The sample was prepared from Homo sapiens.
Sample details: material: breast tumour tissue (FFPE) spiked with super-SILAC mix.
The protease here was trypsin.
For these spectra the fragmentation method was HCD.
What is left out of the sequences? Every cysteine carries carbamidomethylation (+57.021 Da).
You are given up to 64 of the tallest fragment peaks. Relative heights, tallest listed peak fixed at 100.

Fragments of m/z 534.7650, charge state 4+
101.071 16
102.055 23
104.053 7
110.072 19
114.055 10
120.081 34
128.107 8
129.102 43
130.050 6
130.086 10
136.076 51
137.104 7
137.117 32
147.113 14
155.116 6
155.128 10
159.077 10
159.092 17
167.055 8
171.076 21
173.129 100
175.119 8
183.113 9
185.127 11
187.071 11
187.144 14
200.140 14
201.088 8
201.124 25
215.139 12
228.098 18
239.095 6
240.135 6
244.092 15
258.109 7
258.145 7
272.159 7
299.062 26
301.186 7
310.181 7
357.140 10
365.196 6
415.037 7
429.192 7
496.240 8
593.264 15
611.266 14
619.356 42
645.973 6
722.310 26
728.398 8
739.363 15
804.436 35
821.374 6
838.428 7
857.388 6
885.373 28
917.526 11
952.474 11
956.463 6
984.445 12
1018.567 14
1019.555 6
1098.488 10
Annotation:
102.055	imm. E
120.081	imm. F
129.102	y1-H2O+
130.086	y1-NH3+
136.076	imm. Y
147.113	y1+
173.129	a2+
183.113	b2-H2O+
201.124	b2+
240.135	int(VAS-H2O)
258.145	int(VAS)
272.159	b3+
496.240	y4+
611.266	y5+
645.973	y16+++
739.363	y6+
838.428	y7+
952.474	y8+
Proposed peptides:
1. TVASRYDEYVNVKDFSDK (90%)
Elemental formula: C94H142N24O33
Monoisotopic mass: 2135.0171 Da
Intensity explained: 40%
Bond coverage: 8 of 17
Protein match: Programmed cell death 6-interacting protein (PDCD6IP, Q8WUM4)
Protein's organism: Homo sapiens
Stretches of unproven order: T1-V2, S4-V10, F15-D17